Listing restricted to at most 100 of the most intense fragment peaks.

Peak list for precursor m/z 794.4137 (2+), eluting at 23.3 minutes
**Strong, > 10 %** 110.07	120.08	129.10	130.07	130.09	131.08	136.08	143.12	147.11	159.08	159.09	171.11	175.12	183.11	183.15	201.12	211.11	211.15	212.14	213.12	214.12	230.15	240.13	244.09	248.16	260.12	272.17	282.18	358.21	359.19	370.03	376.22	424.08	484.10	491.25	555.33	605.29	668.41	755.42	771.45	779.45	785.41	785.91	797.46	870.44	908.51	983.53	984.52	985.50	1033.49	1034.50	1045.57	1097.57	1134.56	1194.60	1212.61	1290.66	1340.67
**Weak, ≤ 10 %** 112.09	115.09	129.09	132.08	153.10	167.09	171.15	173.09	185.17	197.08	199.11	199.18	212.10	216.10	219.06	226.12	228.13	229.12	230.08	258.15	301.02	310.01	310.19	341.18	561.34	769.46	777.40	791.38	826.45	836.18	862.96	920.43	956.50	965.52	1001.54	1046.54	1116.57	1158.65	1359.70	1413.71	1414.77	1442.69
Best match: EVGLRLEWNDQTK
ID confidence: almost certain, 99%
Not ruled out: none found
Mods: none
Monoisotopic mass: 1586.8053 Da
Explained intensity: 52%
Bonds covered: 9 of 12
From protein: Putative Nitrite oxidoreductase, membrane subunit (NITMOv2_3624, A0A0K2GGE5)
Precursor neutral mass: 1586.813 Da
Assignments: 147.11 -> y1 | 248.16 -> y2 | 376.22 -> y3 | 491.25 -> y4 | 605.29 -> y5 | 1033.49 -> y8 | 1359.70 -> y11 | 229.12 -> b2 | 555.33 -> b5 | 668.41 -> b6 | 797.46 -> b7 | 983.53 -> b8 | 1097.57 -> b9 | 1212.61 -> b10 | 1340.67 -> b11 | 129.10 -> y1-H2O | 130.09 -> y1-NH3 | 230.15 -> y2-H2O | 358.21 -> y3-H2O | 359.19 -> y3-NH3 | 211.11 -> b2-H2O | 779.45 -> b7-H2O | 965.52 -> b8-H2O | 1194.60 -> b10-H2O | 201.12 -> a2 | 258.15 -> a3 | 769.46 -> a7 | 785.41 -> precursor-H2O++ | 143.12 -> internal GL-CO | 171.11 -> internal GL | 216.10 -> internal DQ-CO | 230.08 -> internal ND | 244.09 -> internal DQ | 112.09 -> imm R-NH3 | 159.09 -> imm W | 785.91 -> precursor-H2O++ M+1 | 1034.50 -> y8 M+1

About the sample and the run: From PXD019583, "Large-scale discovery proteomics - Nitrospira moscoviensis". Taxonomy: Nitrospira moscoviensis. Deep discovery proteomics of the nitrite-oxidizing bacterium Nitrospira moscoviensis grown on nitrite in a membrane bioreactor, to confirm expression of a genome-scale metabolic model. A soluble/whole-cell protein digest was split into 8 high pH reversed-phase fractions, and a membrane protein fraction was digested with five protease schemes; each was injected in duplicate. The sample: strain: M-1; genome: NZ_CP011801.1; material: cells; medium: NOB mineral salts medium with nitrite; setting: membrane bioreactor, steady state; extract: membrane protein fraction (DDM solubilised). The protease here was trypsin. Measured on Q Exactive.